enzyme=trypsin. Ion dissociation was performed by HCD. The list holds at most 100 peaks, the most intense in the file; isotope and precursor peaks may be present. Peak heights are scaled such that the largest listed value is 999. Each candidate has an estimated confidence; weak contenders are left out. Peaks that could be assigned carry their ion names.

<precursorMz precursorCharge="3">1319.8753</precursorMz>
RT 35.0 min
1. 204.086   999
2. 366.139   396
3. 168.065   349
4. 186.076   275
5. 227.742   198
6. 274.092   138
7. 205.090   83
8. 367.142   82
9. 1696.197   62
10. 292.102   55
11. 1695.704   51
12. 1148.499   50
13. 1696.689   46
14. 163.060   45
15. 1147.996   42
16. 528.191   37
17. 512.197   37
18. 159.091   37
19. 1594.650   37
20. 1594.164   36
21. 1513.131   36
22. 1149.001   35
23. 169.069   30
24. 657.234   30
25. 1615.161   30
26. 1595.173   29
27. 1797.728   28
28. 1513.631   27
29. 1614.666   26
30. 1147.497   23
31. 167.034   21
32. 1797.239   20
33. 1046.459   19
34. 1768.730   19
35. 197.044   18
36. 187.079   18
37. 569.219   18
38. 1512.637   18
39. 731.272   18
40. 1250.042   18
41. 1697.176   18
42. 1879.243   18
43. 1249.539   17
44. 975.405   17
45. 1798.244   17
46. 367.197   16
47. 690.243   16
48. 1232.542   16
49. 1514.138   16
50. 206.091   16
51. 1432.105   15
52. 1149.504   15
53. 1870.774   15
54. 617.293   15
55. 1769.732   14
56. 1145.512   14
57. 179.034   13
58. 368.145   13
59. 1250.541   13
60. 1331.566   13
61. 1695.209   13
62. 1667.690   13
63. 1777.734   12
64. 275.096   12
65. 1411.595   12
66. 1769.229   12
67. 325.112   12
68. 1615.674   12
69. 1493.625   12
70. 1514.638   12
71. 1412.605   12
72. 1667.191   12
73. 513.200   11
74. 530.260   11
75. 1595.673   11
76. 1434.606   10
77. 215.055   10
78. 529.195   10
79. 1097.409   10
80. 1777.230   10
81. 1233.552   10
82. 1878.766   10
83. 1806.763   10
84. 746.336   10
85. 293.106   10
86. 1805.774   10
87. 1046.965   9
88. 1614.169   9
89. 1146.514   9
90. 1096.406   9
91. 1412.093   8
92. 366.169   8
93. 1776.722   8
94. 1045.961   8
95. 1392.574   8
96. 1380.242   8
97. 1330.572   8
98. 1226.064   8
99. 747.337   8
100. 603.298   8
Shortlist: no confident match
Measured neutral mass: 3956.604 Da